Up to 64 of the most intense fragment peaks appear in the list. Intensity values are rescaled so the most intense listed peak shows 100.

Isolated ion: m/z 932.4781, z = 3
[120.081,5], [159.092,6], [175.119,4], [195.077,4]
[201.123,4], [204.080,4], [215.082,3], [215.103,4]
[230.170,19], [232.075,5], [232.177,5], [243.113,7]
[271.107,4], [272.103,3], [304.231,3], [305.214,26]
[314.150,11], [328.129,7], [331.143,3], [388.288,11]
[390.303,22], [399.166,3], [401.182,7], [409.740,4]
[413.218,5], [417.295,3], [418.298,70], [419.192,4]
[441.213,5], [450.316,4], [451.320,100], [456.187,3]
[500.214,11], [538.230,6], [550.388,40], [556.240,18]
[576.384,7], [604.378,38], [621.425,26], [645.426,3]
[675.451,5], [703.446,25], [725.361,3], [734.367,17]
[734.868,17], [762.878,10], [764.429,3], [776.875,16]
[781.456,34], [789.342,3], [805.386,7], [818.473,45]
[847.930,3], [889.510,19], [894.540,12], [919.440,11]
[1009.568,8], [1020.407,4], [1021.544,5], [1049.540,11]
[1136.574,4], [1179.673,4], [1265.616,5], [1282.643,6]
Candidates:
- [TMTpro]-LWVDAC[Carbamidomethyl]SEM[Oxidation]FGGLDIC[Carbamidomethyl]AVK[TMTpro] (prob. 0.99)
PTMs: a TMTpro tag on the N-terminus, carbamidomethylation on C6, oxidation on M9, carbamidomethylation on C16 and a TMTpro tag on K19
Formula: C111[13C]14H197N25[15N]4O36S3
Mass error: +4.8 ppm
Share of listed intensity explained: 68%
Cleavages seen: 15 of 18
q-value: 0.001
Protein's organism: Rattus norvegicus
Measured neutral mass: 2794.412 Da
Stretches of unproven order: M9-G11, G12-L13
Interpreted peaks: 451.32 y1; 418.30 b1; 818.47 b4; 550.39 y2; 604.38 b2; 781.46 y4; 305.21 whole tag; 621.43 y3; 703.45 b3; 390.30 a1; 889.51 b5; 894.54 y5; 1049.54 b6; 1009.57 y6; 576.38 a2; 401.18 int. WVD; 159.09 imm(W); 1265.62 b8; 232.08 int. AC[Carbamidomethyl]; 1021.54 a6; 120.08 imm(F); 675.45 a3; 215.10 int. VD; 1179.67 y8; 204.08 int. AC[Carbamidomethyl]-CO; 1136.57 b7; 331.14 int. C[Carbamidomethyl]AV; 764.43 y4-NH3

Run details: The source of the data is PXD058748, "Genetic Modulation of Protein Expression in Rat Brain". The material is from Rattus norvegicus. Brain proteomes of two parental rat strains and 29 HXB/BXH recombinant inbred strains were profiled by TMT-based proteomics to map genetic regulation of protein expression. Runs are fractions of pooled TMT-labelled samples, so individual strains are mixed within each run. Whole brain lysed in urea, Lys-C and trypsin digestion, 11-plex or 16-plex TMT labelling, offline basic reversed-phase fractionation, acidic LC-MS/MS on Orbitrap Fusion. Sample conditions: material: whole brain. The enzyme used for digestion was trypsin. Spectra were recorded on Orbitrap Fusion using HCD fragmentation.